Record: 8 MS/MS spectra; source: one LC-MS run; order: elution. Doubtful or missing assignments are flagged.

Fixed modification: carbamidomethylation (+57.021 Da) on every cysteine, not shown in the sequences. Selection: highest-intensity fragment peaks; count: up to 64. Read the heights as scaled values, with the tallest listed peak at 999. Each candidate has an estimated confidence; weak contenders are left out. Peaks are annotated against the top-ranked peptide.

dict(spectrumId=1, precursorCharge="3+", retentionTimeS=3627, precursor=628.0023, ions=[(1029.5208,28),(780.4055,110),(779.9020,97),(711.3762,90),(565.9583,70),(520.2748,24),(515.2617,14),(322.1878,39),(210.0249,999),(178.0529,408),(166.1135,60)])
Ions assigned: 166.1135 -> y2^2, 711.3762 -> y12^2, 779.9020 -> y13^2, 520.2748 -> y13^3, 565.9583 -> y14^3, 322.1878 -> b3, 780.4055 -> y13^2 isotope
Matches:
* LAHHANIQTTAIYDRR picked at isotope +2: low, 60%
Observed mass: 1880.985 Da (M+2 peak)

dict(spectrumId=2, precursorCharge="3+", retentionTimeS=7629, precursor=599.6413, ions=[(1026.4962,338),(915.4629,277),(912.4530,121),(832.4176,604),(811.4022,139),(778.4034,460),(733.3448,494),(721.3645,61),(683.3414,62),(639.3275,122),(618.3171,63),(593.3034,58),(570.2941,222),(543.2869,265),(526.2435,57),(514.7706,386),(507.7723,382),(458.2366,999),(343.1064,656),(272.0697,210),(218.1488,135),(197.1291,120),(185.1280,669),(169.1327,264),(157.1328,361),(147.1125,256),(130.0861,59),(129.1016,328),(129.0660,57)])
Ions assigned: 147.1125 -> y1, 218.1488 -> y2, 683.3414 -> y6, 811.4022 -> y8, 912.4530 -> y9, 1026.4962 -> y10, 570.2941 -> y11^2, 129.1016 -> y1-H2O, 130.0861 -> y1-NH3, 618.3171 -> y12-NH3^2, 272.0697 -> b2-NH3, 343.1064 -> b3-NH3, 526.2435 -> b5-H2O, 639.3275 -> b6-H2O, 593.3034 -> p-H2O^3
Matches:
* QCALAILNTGAHVDNAK picked at isotope +1: fairly high, 90%
Intensity explained: 34%; Observed mass: 1795.902 Da (M+1 peak)

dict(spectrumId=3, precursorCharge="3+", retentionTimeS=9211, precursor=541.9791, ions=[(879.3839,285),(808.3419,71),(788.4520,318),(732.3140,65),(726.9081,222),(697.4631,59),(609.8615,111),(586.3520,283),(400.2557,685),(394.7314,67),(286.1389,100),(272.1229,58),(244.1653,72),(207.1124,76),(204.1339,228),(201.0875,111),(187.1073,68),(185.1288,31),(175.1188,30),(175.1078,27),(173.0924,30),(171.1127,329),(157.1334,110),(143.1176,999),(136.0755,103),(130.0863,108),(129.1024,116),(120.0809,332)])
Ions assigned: 244.1653 -> y2, 788.4520 -> y7, 394.7314 -> y7^2, 609.8615 -> y11^2, 726.9081 -> y13^2, 171.1127 -> b2, 129.1024 -> y1-H2O, 130.0863 -> y1-NH3, 143.1176 -> a2, 187.1073 -> int(VS), 120.0809 -> imm F
Matches:
* AVSFFLGLPGPRHPK picked at isotope +1: medium, 80%
Observed mass: 1622.915 Da (M+1 peak)

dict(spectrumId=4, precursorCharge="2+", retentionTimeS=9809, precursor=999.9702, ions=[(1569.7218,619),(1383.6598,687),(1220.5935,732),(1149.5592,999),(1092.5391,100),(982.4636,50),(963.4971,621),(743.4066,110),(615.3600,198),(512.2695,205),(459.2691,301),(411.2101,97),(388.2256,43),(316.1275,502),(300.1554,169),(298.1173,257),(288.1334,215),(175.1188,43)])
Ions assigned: 175.1188 -> y1, 388.2256 -> y4, 459.2691 -> y5, 615.3600 -> y7, 743.4066 -> y8, 963.4971 -> y10, 1092.5391 -> y11, 1149.5592 -> y12, 1220.5935 -> y13, 1383.6598 -> y14, 1569.7218 -> y16, 316.1275 -> b2, 298.1173 -> b2-H2O, 288.1334 -> a2, 300.1554 -> int(IGE)
Matches:
* EWIGEYAGEGYQGVAAAAR picked at isotope +1: high, 99%
Intensity explained: 94%; Observed mass: 1997.926 Da (M+1 peak)

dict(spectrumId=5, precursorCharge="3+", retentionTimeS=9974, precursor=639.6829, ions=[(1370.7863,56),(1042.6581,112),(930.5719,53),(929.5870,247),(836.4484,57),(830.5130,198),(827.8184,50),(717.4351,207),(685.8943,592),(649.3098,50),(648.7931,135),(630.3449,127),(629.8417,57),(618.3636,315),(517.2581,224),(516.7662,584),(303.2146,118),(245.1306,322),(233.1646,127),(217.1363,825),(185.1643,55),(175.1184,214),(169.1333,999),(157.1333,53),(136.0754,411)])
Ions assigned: 303.2146 -> y2, 618.3636 -> y5, 717.4351 -> y6, 830.5130 -> y7, 929.5870 -> y8, 1042.6581 -> y9, 1370.7863 -> y12, 685.8943 -> y12^2, 836.4484 -> y15^2, 245.1306 -> b2, 217.1363 -> a2
Matches:
* IMAETPCAIVIVTVDRK picked at isotope +1: high, 99%
Intensity explained: 49%; Observed mass: 1916.027 Da (M+1 peak)

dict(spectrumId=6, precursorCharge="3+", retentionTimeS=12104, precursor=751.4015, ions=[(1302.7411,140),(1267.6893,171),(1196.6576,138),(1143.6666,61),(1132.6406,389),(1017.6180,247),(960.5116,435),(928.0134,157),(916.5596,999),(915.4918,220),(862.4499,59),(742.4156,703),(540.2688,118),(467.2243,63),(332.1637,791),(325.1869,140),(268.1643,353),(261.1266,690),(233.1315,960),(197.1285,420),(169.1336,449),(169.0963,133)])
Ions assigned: 1196.6576 -> y11, 1267.6893 -> y12, 862.4499 -> y16^2, 960.5116 -> y18^2, 261.1266 -> b2, 332.1637 -> b3, 197.1285 -> b2-CH4SO, 268.1643 -> b3-CH4SO, 233.1315 -> a2, 169.0963 -> int(AP), 540.2688 -> int(PVLDD)
Matches:
* M(ox)IAPVLDDIASTYEGKLTVAK picked at isotope +1: medium, 80%
* M(ox)IAPVLDDIATTYDGKLTVAK picked at isotope +1: very low, 5%
More than one sequence is compatible with the scan.
Observed mass: 2251.183 Da (M+1 peak)

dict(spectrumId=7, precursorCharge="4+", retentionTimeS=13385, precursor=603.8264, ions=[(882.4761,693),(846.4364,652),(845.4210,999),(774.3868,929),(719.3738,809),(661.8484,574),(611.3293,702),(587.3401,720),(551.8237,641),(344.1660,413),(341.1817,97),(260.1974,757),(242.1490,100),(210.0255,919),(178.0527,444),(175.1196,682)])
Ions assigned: 175.1196 -> y1, 611.3293 -> y5, 774.3868 -> y6, 845.4210 -> y7, 242.1490 -> b2, 661.8484 -> b13-H2O^2
Matches:
* QIVFTHGATSALNLLAYGLEHR picked at isotope +1: low, 50%
* QVIFTHGATSALNLLAYGLEHR picked at isotope +1: very low, 5%
More than one sequence is compatible with the scan.
Observed mass: 2411.276 Da (M+1 peak)

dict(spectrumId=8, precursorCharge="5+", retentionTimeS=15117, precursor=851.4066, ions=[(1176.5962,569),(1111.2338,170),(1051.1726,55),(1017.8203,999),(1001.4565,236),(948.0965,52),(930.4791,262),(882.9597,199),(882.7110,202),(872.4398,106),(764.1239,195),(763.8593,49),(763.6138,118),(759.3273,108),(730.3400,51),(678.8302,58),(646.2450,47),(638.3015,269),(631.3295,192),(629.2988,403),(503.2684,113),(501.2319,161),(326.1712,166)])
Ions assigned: 948.0965 -> y23^3, 1051.1726 -> y26^3, 646.2450 -> b5, 759.3273 -> b6, 1001.4565 -> b8
Matches:
* CELNEILEVVPLDLLQFHGDETPQ(deam)DCEGYHRPWIK picked at isotope +2: very low, 20%
* CELNEILEVVPLDLLQ(deam)FHGDETPQDCEGYHRPWIK picked at isotope +2: very low, 20%
* CELNEILEVVPLDLLQFHGDETPQDCEGYHRPWIK picked at isotope +3: very low, 20%
The 1 Da shift has two readings: isotope or deamidation.
Observed mass: 4251.997 Da (M+2 peak)

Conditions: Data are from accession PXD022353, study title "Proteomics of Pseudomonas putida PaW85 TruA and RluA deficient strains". Taxonomy: Pseudomonas putida KT2440. Digestion: trypsin. MS/MS acquired on LTQ Orbitrap XL.